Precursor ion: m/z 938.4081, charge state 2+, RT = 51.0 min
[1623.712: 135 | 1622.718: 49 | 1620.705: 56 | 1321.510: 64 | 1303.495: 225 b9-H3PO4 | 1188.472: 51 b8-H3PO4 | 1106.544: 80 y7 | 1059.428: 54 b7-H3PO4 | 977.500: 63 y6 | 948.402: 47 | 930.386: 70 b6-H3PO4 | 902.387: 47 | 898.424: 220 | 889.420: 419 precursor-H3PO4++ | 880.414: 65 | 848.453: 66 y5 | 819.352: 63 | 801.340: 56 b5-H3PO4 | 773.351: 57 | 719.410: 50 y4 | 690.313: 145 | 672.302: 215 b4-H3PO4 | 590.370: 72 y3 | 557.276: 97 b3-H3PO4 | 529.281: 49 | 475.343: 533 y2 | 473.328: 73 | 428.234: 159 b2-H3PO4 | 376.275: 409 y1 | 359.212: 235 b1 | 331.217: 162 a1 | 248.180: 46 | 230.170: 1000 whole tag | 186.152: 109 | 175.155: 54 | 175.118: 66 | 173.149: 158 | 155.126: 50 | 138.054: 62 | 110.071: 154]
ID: [TMT6plex]-ES[Phospho]EDEEEEDVK[TMT6plex] (99%)
Calculated monoisotopic mass: 1874.8076 Da
Precursor error: -3.2 ppm
Intensity explained: 69%
Cleavages seen: 8 of 10
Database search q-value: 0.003
Protein match: Nucleophosmin (NPM1, P06748)
Taxon: Homo sapiens
Measured neutral mass: 1874.802 Da
Cleavage: one end was not made by the enzyme

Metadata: The origin of the sample is Homo sapiens. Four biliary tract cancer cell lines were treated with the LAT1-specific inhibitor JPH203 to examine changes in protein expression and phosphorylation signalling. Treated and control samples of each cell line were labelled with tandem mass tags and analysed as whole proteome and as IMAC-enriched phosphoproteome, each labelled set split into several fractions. The sample: strain: HuCCT1; material: biliary tract cancer cells; extract: IMAC phosphopeptide enrichment. The proteins had been digested by trypsin. Mass spectrometer: Q Exactive.